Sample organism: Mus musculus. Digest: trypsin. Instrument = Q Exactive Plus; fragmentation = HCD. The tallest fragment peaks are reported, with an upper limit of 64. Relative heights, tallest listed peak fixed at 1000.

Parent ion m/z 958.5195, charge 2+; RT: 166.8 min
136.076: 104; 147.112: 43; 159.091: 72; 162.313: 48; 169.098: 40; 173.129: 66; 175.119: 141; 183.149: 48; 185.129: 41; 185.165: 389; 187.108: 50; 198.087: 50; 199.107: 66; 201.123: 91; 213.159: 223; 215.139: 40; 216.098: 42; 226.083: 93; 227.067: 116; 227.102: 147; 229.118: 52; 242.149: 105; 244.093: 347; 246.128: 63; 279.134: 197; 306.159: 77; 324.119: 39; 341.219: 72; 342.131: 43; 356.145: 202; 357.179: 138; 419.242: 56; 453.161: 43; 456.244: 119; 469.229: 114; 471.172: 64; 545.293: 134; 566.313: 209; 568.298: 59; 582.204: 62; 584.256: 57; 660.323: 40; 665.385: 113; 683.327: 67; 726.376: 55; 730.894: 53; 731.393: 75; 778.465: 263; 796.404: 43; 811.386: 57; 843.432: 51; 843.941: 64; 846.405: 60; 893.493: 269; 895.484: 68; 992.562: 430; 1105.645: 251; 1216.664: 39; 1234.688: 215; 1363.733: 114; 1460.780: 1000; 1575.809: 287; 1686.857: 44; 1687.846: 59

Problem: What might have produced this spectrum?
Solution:
1. VLQDPEEIVDLVFLMR (0.90)

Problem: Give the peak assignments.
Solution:
y1	175.12
a2	185.17
internal-PE-CO	199.11
internal-DL-CO	201.12
b2	213.16
internal-QD-CO	216.10
internal-PE	227.10
internal-DL	229.12
internal-LQ	242.15
internal-QD	244.09
y2	306.16
internal-DPE-H2O	324.12
b3	341.22
internal-DPE	342.13
internal-PEE	356.15
internal-LQD	357.18
y3	419.24
b4	456.24
internal-PEEI	469.23
internal-DPEE	471.17
y4	566.31
internal-PEEIV	568.30
y5	665.39
internal-PEEIVD	683.33
y12²⁺	730.89
y12²⁺ iso1	731.39
y6	778.47
b7	811.39
y14-H2O²⁺	843.43
y14-H2O²⁺ iso1	843.94
y7	893.49
y8	992.56
y9	1105.65
y10-H2O	1216.66
y10	1234.69
y11	1363.73
y12	1460.78
y13	1575.81
y14-NH3	1686.86
y14-NH3 iso1	1687.85

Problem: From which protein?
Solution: Neogenin (Neo1, P97798), residues 250 to 265.